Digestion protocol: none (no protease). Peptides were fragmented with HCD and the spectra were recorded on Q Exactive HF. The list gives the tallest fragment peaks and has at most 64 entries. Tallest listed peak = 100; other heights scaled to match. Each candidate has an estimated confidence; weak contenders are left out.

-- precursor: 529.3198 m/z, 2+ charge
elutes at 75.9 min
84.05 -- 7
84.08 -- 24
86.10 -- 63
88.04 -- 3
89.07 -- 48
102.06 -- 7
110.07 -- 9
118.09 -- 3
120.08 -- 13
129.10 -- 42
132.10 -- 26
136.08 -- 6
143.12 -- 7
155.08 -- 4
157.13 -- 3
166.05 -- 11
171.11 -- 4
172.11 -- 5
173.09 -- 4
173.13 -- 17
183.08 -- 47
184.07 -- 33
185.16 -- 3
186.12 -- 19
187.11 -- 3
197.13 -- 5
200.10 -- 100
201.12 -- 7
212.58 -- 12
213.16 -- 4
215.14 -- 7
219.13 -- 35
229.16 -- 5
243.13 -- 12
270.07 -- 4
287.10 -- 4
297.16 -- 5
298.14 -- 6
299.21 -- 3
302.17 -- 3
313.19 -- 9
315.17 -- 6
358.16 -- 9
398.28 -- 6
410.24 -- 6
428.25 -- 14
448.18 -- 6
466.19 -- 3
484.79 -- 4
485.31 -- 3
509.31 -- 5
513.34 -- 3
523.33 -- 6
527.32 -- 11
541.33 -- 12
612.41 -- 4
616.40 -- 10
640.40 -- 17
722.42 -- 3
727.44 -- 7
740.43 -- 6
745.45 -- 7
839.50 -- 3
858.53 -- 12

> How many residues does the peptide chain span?
It has 10 residues.

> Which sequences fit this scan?
#1 AQLEGKLVSI 99%

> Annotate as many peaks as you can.
y1 (132.10), y2 (219.13), y6 (616.40), y7 (745.45), y8 (858.53), b2 (200.10), b3 (313.19), b7 (740.43), b8 (839.50), y2-H2O (201.12), y7-H2O (727.44), y9-H2O^2 (484.79), b2-NH3 (183.08), b7-H2O (722.42), a2 (172.11), LV-CO internal (185.16), GK internal (186.12), VS internal (187.11), LV internal (213.16), LE-CO internal (215.14), LE internal (243.13), EGK-H2O internal (297.16), GKL internal (299.21), EGK internal (315.17), GKLV internal (398.28), LEGK internal (428.25), immonium E-H2O (84.05), immonium K-NH3 (84.08), immonium L/I (86.10), immonium E (102.06)

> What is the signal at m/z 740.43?
What appears at m/z 740.43 is b7, namely the first 7 residues (AQLEGKL), charge 1+.

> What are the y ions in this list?
y1, y2, y6, y7 and y8.

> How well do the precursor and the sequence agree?
The calculated m/z equals 529.3162; accordingly, the error equals +6.7 ppm.

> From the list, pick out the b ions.
b2, b3, b7 and b8.